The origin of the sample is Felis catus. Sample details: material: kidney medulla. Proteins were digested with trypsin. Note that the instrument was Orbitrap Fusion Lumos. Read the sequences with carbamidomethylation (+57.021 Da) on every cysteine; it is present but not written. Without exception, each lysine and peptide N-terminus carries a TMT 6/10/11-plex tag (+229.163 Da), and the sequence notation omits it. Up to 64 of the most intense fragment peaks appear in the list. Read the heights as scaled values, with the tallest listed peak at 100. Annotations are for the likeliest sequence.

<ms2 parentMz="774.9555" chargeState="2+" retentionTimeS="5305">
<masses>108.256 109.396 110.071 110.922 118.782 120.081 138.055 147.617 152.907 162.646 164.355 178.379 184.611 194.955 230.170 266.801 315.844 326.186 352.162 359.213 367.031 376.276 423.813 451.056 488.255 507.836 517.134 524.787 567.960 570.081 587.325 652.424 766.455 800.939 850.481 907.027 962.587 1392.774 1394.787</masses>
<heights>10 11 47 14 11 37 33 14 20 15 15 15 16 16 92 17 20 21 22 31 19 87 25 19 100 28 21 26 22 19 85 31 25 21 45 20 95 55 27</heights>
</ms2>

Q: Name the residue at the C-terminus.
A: Lysine, written K.

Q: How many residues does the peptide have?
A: 9 residues in total.

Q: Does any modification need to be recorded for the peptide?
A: Modifications to report: none.

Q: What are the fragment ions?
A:
y1: 376.276
y3: 652.424
y6: 962.587
b1: 359.213
b2: 488.255
b3: 587.325
intact tag: 230.170

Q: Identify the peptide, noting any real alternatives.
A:
  EEVPVNYLK: near certain

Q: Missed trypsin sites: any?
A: Zero.